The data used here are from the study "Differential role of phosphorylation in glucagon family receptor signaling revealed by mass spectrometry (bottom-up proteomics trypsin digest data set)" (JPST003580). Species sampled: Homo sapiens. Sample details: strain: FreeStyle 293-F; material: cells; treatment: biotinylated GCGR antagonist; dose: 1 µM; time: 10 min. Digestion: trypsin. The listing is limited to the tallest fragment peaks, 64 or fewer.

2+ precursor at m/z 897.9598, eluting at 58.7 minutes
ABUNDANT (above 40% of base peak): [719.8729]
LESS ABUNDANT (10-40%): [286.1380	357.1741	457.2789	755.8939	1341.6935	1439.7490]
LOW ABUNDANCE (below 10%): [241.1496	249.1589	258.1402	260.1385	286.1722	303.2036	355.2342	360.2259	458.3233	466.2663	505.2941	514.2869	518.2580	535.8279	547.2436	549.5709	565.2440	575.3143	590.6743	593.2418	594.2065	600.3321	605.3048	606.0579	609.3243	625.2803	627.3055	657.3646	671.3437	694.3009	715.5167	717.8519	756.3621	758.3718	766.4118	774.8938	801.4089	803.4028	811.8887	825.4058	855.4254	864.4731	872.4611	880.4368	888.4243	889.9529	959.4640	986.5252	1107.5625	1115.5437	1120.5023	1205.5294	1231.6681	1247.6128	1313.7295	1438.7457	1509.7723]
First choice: unassigned
Neutral mass: 1793.905 Da